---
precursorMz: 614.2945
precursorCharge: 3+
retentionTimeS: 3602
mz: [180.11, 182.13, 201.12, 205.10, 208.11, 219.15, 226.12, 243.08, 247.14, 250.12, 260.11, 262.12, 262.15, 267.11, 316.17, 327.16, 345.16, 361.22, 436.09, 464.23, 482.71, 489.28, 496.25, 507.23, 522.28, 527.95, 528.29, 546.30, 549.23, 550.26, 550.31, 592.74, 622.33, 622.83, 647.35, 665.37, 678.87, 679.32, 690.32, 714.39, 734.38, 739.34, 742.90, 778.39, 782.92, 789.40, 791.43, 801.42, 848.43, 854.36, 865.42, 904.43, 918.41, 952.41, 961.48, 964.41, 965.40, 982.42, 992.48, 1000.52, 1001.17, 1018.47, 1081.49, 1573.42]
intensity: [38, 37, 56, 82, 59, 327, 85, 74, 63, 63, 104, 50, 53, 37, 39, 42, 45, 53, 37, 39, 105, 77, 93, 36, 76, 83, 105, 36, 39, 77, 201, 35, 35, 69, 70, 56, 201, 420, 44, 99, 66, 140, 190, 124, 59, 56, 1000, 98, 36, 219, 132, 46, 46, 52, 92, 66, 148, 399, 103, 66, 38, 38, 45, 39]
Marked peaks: 262.15 y2, 549.23 y11(2+), 592.74 y12(2+)
Candidate: NIKSTISGM[+15.9949]DDSGLSGSR [40%]
Precursor neutral mass: 1839.862 Da
Likely co-fragmented peptide: FGGTSVGSAAAM[+15.9949]R (2+, m/z 614.29): 205.10 b2, 262.12 b3, 464.23 y4, 679.32 y7, 778.39 y8, 865.42 y9

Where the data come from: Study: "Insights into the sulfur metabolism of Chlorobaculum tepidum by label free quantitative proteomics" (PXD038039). Species sampled: Chlorobaculum tepidum TLS. Recorded for this sample: material: whole cell lysate; time: 20 hours post incubation. The digestion used trypsin. Dissociation method: HCD.